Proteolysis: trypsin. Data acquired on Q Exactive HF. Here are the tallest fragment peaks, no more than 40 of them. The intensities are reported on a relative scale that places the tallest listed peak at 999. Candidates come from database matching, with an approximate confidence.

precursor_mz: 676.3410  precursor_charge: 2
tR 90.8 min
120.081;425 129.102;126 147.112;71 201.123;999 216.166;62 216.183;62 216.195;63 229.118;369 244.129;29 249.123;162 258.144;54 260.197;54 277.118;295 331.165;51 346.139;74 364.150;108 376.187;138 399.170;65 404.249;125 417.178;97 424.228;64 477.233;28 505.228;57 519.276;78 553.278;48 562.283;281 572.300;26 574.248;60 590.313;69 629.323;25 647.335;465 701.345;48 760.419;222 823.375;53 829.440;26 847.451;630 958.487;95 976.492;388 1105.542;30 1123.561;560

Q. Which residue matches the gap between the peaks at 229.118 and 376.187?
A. That is a gap of 147.069, so it matches phenylalanine (F) (residue mass 147.068).

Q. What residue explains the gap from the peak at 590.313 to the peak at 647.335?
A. The residue mass of glycine (G) is 57.021, which matches the gap of 57.022.

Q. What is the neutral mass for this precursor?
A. 1350.667 Da, which is the difference m/z − 1.00728 multiplied by 2.

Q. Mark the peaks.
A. 201.123 a(2) | 847.451 y(8) | 1123.561 y(10) | 647.335 y(6) | 120.081 Imm-F | 976.492 y(9) | 229.118 b(2) | 277.118 int(FE) | 562.283 y(10)++ | 760.419 y(7) | 249.123 int(FE-CO) | 376.187 b(3) | 129.102 y(1)-H2O | 404.249 y(3) | 364.150 int(FES) | 958.487 y(9)-H2O | 519.276 y(4) | 346.139 int(FES-H2O) | 147.112 y(1) | 590.313 y(5) | 424.228 y(8)++ | 574.248 b(5)-H2O | 505.228 b(4) | 258.144 y(2)-H2O | 553.278 y(10)-H2O++ | 1105.542 y(10)-H2O | 244.129 int(DK) | 477.233 a(4) | 572.300 y(5)-H2O | 829.440 y(8)-H2O | 629.323 y(6)-H2O

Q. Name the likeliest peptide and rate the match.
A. DIFESLGADKEK
Estimated confidence: confident

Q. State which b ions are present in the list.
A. b2, b3 and b4.

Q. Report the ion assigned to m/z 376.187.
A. Ion: b(3). m/z: 376.187. Corresponds to the first 3 residues (DIF), charge 1+.

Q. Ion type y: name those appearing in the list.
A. y1, y3, y4, y5, y6, y7, y8, y9 and y10.